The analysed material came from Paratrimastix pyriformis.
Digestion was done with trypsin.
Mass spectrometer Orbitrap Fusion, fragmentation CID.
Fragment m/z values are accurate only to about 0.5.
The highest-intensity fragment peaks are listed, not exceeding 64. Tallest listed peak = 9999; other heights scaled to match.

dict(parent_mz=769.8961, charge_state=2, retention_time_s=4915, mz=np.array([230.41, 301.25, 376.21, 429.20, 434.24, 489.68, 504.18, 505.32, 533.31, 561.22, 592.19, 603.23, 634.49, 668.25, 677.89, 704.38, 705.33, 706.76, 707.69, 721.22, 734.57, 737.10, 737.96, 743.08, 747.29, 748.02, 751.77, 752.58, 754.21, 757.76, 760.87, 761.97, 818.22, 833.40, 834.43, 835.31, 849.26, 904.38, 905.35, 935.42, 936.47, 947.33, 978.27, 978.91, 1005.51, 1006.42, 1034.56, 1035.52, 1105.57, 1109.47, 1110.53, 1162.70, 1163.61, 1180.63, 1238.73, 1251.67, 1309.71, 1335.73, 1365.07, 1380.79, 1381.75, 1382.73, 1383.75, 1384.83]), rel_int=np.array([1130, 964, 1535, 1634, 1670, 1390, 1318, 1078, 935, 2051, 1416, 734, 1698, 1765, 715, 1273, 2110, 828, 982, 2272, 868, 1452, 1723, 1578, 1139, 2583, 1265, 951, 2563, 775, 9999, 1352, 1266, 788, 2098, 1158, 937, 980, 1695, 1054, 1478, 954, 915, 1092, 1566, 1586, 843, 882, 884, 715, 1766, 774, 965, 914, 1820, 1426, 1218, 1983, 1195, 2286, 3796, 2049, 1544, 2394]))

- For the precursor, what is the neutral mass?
  1537.778 Da, found by subtracting 1.00728 from the m/z and multiplying the difference by 2.

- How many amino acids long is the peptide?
  A total of 11 residues.

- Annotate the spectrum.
  301.25 [b1], 429.20 [b2], 561.22 [y5], 592.19 [b3], 704.38 [b4-17], 721.22 [b4], 760.87 [prec-18^2+], 818.22 [y7], 849.26 [b5], 947.33 [y8], 978.27 [b6], 1109.47 [b7], 1110.53 [y9], 1162.70 [b8-18], 1180.63 [b8], 1238.73 [y10], 1251.67 [b9]

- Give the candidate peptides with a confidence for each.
  [+229.1629]-AQYEQEMAALR
Assignment confidence: confident, 99%

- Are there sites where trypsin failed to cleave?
  No site was missed.

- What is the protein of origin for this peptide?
  Uncharacterized protein (PAPYR_629, A0ABQ8UZ27), residues 349 to 359.

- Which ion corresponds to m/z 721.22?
  m/z 721.22 corresponds to b4, i.e. the first 4 residues (AQYE), charge 1+.

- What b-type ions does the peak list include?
  b1, b2, b3, b4, b5, b6, b7, b8 and b9.